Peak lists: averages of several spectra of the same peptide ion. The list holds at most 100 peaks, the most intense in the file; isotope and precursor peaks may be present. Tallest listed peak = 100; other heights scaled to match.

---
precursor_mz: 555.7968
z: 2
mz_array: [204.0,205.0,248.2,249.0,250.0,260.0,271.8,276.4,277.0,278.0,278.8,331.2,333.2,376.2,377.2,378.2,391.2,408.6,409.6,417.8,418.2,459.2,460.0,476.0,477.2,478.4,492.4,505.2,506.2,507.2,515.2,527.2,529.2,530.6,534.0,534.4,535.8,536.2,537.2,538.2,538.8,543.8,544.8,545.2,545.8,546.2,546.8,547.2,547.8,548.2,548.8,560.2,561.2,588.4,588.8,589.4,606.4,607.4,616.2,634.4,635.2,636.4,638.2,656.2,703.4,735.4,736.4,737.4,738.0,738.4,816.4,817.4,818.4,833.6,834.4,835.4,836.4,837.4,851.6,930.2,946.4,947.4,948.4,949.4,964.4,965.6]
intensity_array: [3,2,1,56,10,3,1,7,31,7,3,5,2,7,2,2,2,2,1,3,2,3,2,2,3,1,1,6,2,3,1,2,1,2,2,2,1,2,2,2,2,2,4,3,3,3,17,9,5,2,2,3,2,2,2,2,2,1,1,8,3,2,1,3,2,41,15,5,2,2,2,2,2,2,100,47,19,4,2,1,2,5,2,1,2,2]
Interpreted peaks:
* 505.2 = y4
* 634.4 = y5
* 735.4 = y6
* 834.4 = y7
* 277.0 = b2
* 376.2 = b3
* 477.2 = b4
* 606.4 = b5
* 816.4 = y7-H2O
* 459.2 = b4-H2O
* 588.4 = b5-H2O
* 703.4 = b6-NH3
* 249.0 = a2
* 546.8 = prec-H2O++
* 377.2 = b3 isotope
* 506.2 = y4 isotope
* 736.4 = y6 isotope
* 835.4 = y7 isotope
Possible peptides:
1) YIVTENMLK [very high]
Theoretical neutral mass: 1109.5791 Da | Share of listed intensity explained: 64% | Bond coverage: 4 of 8 | Order taken from the database: Y1-I2, N6-K9

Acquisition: Taxon: Danio rerio. Fragmentation was done with CID. Fragment masses are of low resolution, good to about 0.5 m/z.